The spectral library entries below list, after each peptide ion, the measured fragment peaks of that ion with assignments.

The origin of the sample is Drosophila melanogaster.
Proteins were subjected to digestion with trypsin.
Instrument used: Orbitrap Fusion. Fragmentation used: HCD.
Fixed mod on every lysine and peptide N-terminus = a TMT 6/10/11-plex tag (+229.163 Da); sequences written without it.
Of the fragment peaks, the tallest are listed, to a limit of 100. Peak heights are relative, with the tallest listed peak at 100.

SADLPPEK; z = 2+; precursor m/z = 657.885
158.092 1
173.149 2
175.119 5
175.156 2
176.159 4
186.152 2
188.159 4
229.167 1
230.170 41 intact tag
248.180 4
255.145 2
272.171 2
273.212 3
289.206 4 a1
301.243 1
301.688 1
317.201 9 b1
324.154 2 int. PPE
329.238 2
342.165 2
343.253 1
345.196 3
350.214 3 y4^2
360.243 4 a2
376.274 20 y1
388.238 6 b2
400.274 1
405.265 2
406.249 1
431.280 4
445.242 1
446.243 1
447.250 1
458.280 4
470.259 2
473.327 1
485.255 2 b3-18
487.306 1 y2-18
502.262 2
503.265 100 b3
505.316 4 y2
513.358 1
515.301 3
524.270 1
531.332 2
541.296 4
541.317 3
542.295 8
544.304 5
559.292 2
559.327 11
588.353 5 a4
602.369 26 y3
616.349 31 b4
630.400 2
641.416 2
648.880 3 parent-18^2
650.323 2
669.411 1
672.375 1
681.411 1 y4-18
698.420 2
699.422 73 y4
713.401 7 b5
721.391 3
741.338 2
742.340 2
743.411 2
812.506 19 y5
927.285 1
927.532 3 y6
939.497 3 b7
957.506 1
998.569 3 y7
1014.314 2
1085.602 3
1139.621 1
1140.623 1
1156.344 1
1156.638 5
1157.349 1
1157.637 10
1159.354 1
1159.643 8
Assignment confidence: 99%

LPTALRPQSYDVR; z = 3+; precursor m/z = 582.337
136.076 2 immonium Y
142.098 3
158.092 4 y1-17
171.113 1
173.150 1
175.119 19 y1
176.160 2
187.071 3
188.160 2
211.071 2
226.119 3 int. PQ
230.170 35 intact tag
239.150 1
240.134 1
244.093 7
248.180 1
252.134 2 int. PTA-18
253.166 2
256.177 1 y2-18
257.161 7 y2-17
270.145 2 int. PTA
274.187 100 y2
296.160 1
313.150 1 int. PQS
315.259 16 a1
343.254 24 b1
376.276 6
383.229 1 int. PTAL
393.177 1
427.295 1
432.714 1 y7^2
441.292 5 b6^2
489.360 2
491.303 2
516.329 1
522.303 3
523.344 1 b3-18
539.330 3 int. PTALR
541.355 4 b3
550.857 1
553.848 1 b8^2
565.286 1
568.366 1
584.397 2 a4
591.241 4 int. PQSYD
597.364 2 b9^2
605.346 4
606.349 4
612.392 10 b4
639.310 3 y5
664.898 2
678.896 1 b10^2
687.410 2
693.363 1 y12-17^2
700.417 7
701.876 8 y12^2
714.395 1
718.431 1
719.434 2
725.477 3 b5
730.316 2
736.409 47 b11^2
742.503 2
758.420 1
767.369 2 y6
793.936 3
794.436 6
805.463 3
806.465 6
864.422 14 y7
864.551 5 b6-17
931.464 1
1003.496 1 y8-17
1032.511 1
1057.579 5
1112.539 1
1129.564 23
1242.635 2
1313.685 3
1314.686 7
1316.693 5
Assignment confidence: 99%

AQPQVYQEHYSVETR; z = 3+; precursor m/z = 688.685
136.076 31 immonium Y
158.092 5 y1-17
175.119 13 y1
176.160 2
181.097 5
188.160 2
215.136 3
221.103 6
226.119 20 int. QP
230.170 36 intact tag
235.144 2
239.114 2 int. EH-28
241.152 5
248.180 2
249.098 5 int. EH-18
258.108 2 int. QE
259.140 6 y2-17
263.663 3
267.109 7 int. EH
272.176 15
273.134 6 int. HY-28
273.212 8 a1
276.166 35 y2
280.165 2
292.129 7 int. YQ
301.129 8 int. HY
301.207 21 b1
318.233 4
321.692 4
325.187 4 int. PQV
327.692 10
332.160 2
337.150 3
343.254 4
370.172 3
376.275 23
377.226 4
378.140 4
395.167 2 int. QEH
401.271 10 a2
405.209 5 y3
412.239 3 b2-17
414.291 4
421.171 2 int. YQE
429.265 100 b2
430.172 3 int. EHY
446.219 5 y7^2
475.271 8
487.307 8
504.277 6 y4
504.334 12
505.318 11
526.318 4 b3
529.318 10
543.344 5
546.345 5
552.836 3
553.338 4
558.230 2 int. YQEH
574.340 14
591.309 30 y5
598.339 2
615.366 7
616.273 2
626.382 14 a4
632.392 3
642.342 2
642.377 6
654.377 61 b4
655.838 3 b9^2
656.339 4 b9^2 iso1
656.832 3
671.393 2
708.423 2
725.451 15 a5
736.418 3 b5-17
753.445 38 b5
754.373 41 y6
772.381 3
831.440 2
874.409 3 y7-17
888.515 4 a6
891.432 26 y7
916.509 13 b6
1002.464 4 y8-18
1016.572 2 a7
1020.475 14 y8
1044.567 7 b7
1045.570 7 b7 iso1
1131.509 6 y9-17
1132.509 6 y9-17 iso1
1145.615 2 a8
1148.533 9 y9
1149.535 11 y9 iso1
1173.610 9 b8
1174.613 9 b8 iso1
1311.596 8 y10
1312.599 11 y10 iso1
1410.666 2 y11
1411.667 3 y11 iso1
Assignment confidence: 99%